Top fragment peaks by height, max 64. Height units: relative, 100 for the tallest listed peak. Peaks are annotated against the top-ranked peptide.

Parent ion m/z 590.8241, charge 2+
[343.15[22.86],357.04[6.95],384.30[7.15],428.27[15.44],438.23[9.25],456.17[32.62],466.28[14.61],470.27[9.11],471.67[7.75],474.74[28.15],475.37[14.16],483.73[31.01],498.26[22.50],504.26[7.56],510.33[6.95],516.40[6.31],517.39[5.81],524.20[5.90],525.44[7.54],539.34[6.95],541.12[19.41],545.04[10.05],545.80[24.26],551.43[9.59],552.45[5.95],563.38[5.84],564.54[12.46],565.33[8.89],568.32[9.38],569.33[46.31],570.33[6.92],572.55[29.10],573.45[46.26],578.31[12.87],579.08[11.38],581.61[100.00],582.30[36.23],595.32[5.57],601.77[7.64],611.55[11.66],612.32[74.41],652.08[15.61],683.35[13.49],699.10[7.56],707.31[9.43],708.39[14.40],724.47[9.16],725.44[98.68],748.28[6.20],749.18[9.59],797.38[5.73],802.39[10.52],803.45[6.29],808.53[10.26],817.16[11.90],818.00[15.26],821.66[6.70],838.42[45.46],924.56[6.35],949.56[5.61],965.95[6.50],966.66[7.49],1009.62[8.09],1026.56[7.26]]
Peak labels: y3 +TQK(+8.01) at 384.30, y4 +N at 498.26, y5 +N at 612.32, y6 +L at 725.44, y7 +L at 838.42, y8 +Q at 966.66, y8^2+ at 483.73, b3 +VDQ at 343.15, b4 +L at 456.17, b5 +L at 569.33, b6 +N at 683.35, b7 +N at 797.38, b9 +TQ at 1026.56, y5-NH3 at 595.32, y6-NH3 at 708.39, y8-NH3 at 949.56, b4-H2O at 438.23, a4 at 428.27, prec-H2O^2+ at 581.61, b5 M+1 at 570.33
Peptide candidates:
1) VDQLLNNTQK(+8.01)	very high, 99%
Modified residues: a heavy SILAC label on K10
Monoisotopic mass: 1179.6339 Da
Share of listed intensity explained: 52%
Backbone bonds with an ion: 7 of 9
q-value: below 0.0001
Taxon: Staphylococcus aureus
Residues whose order the peaks leave open: V1-D2, T8-Q9

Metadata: Species of origin: Staphylococcus aureus subsp. aureus str. Newman. Digest: trypsin. Fragmented using CID. Low-resolution MS/MS; allow 0.5 m/z on fragment masses.